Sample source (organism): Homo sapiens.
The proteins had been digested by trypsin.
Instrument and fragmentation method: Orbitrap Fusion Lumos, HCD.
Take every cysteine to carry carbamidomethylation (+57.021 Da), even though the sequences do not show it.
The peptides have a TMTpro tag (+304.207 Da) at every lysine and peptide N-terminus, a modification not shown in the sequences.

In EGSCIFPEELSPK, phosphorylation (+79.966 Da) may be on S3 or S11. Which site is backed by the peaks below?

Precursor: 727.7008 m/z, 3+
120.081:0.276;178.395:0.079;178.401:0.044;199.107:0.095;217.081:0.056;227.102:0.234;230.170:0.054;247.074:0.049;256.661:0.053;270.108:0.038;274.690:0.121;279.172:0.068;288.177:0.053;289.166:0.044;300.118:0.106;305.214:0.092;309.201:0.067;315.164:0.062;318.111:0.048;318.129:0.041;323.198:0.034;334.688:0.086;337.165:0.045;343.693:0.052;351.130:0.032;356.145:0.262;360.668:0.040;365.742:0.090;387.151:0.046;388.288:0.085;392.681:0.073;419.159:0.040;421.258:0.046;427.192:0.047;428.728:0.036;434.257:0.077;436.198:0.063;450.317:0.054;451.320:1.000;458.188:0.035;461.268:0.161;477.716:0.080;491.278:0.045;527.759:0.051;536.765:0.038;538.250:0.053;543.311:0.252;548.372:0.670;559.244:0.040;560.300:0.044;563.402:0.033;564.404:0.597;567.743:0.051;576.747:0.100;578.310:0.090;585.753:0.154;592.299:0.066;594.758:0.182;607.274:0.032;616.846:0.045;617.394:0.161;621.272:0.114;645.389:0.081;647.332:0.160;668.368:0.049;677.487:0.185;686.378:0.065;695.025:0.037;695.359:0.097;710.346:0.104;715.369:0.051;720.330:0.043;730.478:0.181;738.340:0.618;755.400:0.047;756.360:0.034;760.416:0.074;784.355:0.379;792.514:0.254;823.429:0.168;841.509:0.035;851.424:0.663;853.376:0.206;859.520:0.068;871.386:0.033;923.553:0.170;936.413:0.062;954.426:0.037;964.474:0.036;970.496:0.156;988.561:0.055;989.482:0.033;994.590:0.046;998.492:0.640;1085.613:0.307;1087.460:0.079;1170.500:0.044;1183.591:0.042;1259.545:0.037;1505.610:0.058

Modified at S11: EGSCIFPEELS[+79.9663]PK. Placement on S11 fits b4 at 738.340, b5 at 851.424 and b6 at 998.492; placement on S3 does not.

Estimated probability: 99%
Assigned peaks:
imm. F: 120.08
internal-PE-CO: 199.11
internal-PE: 227.10
y2^2+: 274.69
intact tag: 305.21
y3-H3PO4^2+: 309.20
internal-PEE: 356.15
y4-H3PO4^2+: 365.74
b1: 434.26
y1: 451.32
b2: 491.28
y7-H3PO4^2+: 543.31
y2: 548.37
b3-H2O: 560.30
b3: 578.31
y7^2+: 592.30
y8-H3PO4^2+: 616.85
y3-H3PO4: 617.39
a4: 710.35
y3: 715.37
b4-H2O: 720.33
y4-H3PO4: 730.48
b4: 738.34
a5: 823.43
b5: 851.42
y5-H3PO4: 859.52
a6: 970.50
y6-H3PO4: 988.56
b6: 998.49
y7-H3PO4: 1085.61
y7: 1183.59